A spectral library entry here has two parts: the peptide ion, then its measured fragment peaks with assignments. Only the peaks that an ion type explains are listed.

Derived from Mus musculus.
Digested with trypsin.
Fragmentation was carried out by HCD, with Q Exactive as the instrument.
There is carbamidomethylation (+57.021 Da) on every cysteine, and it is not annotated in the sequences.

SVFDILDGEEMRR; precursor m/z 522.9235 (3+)
120.081 252 imm(F)
159.113 706 a2+
175.120 166 y1+
187.108 130 b2+
227.175 47 internal IL
263.103 59 internal FD
316.169 137 b3-H2O+
376.187 41 internal FDI
389.187 433 y6++
446.700 50 y7++
503.244 189 y8++
559.785 436 y9++
617.297 312 y10++
690.832 999 y11++
Match probability: 99%

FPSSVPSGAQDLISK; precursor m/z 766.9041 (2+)
120.081 329 imm(F)
129.103 112 y1-H2O+
147.113 67 y1+
185.092 41 internal PS
217.134 170 a2+
234.145 202 y2+
245.129 130 b2+
347.232 40 y3+
371.194 50 internal PSSV
401.182 77 b4-H2O+
419.195 73 b4+
490.264 177 a5+
500.251 140 b5-H2O+
508.278 42 y10++
518.262 56 b5+
556.236 120 internal PSGAQD
831.450 44 y8+
1015.539 999 y10+
1288.668 65 y13+
Match probability: 99%

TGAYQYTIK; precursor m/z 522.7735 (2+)
74.061 690 a1+
84.045 219 imm(Q-NH3)
84.081 193 imm(K-NH3)
86.097 472 imm(L/I)
101.072 176 imm(Q)
129.103 245 y1-H2O+
130.087 163 y1-NH3+
131.082 409 a2+
136.076 611 imm(Y)
147.113 289 y1+
159.077 999 b2+
212.104 113 b3-H2O+
230.114 252 b3+
260.197 78 y2+
292.129 215 internal YQ
361.245 190 y3+
393.178 79 b4+
635.346 143 y5-NH3+
652.365 160 y5+
815.428 266 y6+
886.462 164 y7+
943.484 125 y8+
Match probability: 99%

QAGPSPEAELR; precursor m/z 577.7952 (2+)
84.045 123 imm(E-H2O)
86.097 334 imm(L/I)
101.071 111 a1+
127.087 130 internal GP-CO
155.082 351 internal GP
157.097 183 internal PS-CO
167.082 104 internal PS-H2O
172.108 278 a2+
175.119 168 y1+
182.092 275 b2-H2O+
183.077 145 b2-NH3+
185.092 154 internal PS
200.103 279 b2+
224.103 90 internal GPS-H2O
239.114 107 b3-H2O+
242.113 171 internal GPS
288.203 347 y2+
357.693 305 y6++
417.246 69 y3+
424.182 119 b5-NH3+
449.735 72 y8++
488.284 214 y4+
568.788 670 precursor-H2O++
617.329 109 y5+
714.378 999 y6+
801.409 230 y7+
849.369 64 b9-H2O+
898.460 284 y8+
955.483 625 y9+
1026.523 88 y10+
Match probability: 99%

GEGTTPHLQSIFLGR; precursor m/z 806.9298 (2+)
159.077 54 a2+
175.120 61 y1+
187.072 79 b2+
235.119 207 internal PH
428.179 166 b5-H2O+
492.295 187 y4+
535.810 318 y9++
584.335 861 y10++
634.859 64 y11++
692.413 240 y6+
713.894 84 y13++
797.913 169 precursor-H2O++
820.476 362 y7+
933.558 470 y8+
1070.625 71 y9+
1167.666 999 y10+
Match probability: 99%

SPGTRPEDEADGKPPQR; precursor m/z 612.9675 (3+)
157.097 94 a2+
175.119 115 y1+
185.092 27 b2+
186.124 100 internal GK
249.146 201 y4++
341.704 45 y6++
399.215 27 y7++
400.230 110 y3+
434.736 37 y8++
480.258 28 y4-NH3+
485.221 33 b9++
497.283 999 y4+
499.266 42 b5+
583.955 70 y16+++
584.292 98 y16+++ M+1
606.965 76 precursor-H2O+++
607.291 110 precursor-NH3+++
661.797 26 b13-H2O++
670.808 34 b13++
682.397 124 y6+
797.426 80 y7+
826.909 139 y15++
840.388 109 b8+
969.433 115 b9+
1040.462 32 b10+
1155.493 179 b11+
1212.509 148 b12+
Match probability: 99%